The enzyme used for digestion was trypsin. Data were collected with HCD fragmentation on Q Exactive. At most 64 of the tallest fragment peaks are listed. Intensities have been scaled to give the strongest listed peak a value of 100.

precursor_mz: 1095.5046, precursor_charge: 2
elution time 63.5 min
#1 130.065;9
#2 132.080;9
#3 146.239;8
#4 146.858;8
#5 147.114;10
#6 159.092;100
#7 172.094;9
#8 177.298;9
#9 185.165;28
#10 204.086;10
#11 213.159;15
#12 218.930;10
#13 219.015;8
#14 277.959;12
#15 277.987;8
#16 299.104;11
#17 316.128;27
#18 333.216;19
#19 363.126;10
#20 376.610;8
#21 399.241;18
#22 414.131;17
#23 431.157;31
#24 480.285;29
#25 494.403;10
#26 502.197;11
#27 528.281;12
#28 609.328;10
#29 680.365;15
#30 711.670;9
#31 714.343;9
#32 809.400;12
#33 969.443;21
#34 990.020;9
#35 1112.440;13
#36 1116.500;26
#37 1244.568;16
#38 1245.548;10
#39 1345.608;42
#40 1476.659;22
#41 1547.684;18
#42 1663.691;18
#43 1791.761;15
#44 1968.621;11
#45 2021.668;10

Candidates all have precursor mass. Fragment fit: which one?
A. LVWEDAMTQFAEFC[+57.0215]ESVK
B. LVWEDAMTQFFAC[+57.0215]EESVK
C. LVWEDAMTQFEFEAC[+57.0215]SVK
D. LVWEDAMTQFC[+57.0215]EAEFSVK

D
Number of matched b and y ions: 13 for A, 13 for B, 13 for C and 17 for D.

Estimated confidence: 99%
Annotated peaks: {"y1": 147.114, "y3": 333.216, "y4": 480.285, "y5": 609.328, "y6": 680.365, "y7": 809.400, "y8": 969.443, "y9": 1116.500, "y10": 1244.568, "y11": 1345.608, "y12": 1476.659, "y13": 1547.684, "y15": 1791.761, "b2": 213.159, "b3": 399.241, "b4": 528.281, "b6": 714.343, "a2": 185.165, "int WE": 316.128, "int WED": 431.157, "int WEDA": 502.197, "imm W": 159.092}